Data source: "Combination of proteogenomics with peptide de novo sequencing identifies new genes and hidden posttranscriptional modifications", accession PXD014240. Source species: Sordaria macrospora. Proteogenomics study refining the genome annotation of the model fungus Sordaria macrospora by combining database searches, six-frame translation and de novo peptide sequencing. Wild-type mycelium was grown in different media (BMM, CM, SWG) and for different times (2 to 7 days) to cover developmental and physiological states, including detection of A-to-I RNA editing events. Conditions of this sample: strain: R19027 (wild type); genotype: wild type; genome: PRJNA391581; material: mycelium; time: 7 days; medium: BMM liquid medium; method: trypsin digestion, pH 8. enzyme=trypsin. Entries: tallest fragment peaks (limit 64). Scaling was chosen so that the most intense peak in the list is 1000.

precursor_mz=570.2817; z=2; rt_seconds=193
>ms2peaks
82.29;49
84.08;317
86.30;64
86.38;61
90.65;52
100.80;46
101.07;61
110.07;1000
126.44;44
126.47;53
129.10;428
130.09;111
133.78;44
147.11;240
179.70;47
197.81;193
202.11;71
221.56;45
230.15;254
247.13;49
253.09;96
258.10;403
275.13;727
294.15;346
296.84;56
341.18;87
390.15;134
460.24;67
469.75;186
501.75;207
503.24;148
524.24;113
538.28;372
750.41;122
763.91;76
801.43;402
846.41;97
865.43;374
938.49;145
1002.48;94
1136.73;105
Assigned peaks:
y1 +K: 147.11
y2 +M[Oxidation]: 294.15
y4 +TE: 524.24
y6 +II: 750.41
y7 +D: 865.43
y8 +H: 1002.48
y8++: 501.75
b2 +HH: 275.13
b3 +D: 390.15
b4 +I: 503.24
b7 +ITE: 846.41
y1-H2O: 129.10
y1-NH3: 130.09
y2-CH4SO: 230.15
y4-CH4SO: 460.24
y8-CH4SO: 938.49
y8-CH4SO++: 469.75
a2: 247.13
precursor-CH4SO++: 538.28
internal-HD: 253.09
immonium K-NH3: 84.08
immonium H: 110.07
Potential peptides: {"HHDIITEM[Oxidation]K": "very high"}
PTMs: oxidation on M8 | Chemical formula: C48H78N14O16S | Precursor error: +4.2 ppm | Bonds covered: 7 of 8 | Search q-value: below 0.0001 | Protein: OPT oligopeptide transporter (SMACR_03063, A0A8S8ZU29) | Taxon: Sordaria macrospora | Neutral mass: 1138.549 Da | Order taken from the database: T6-E7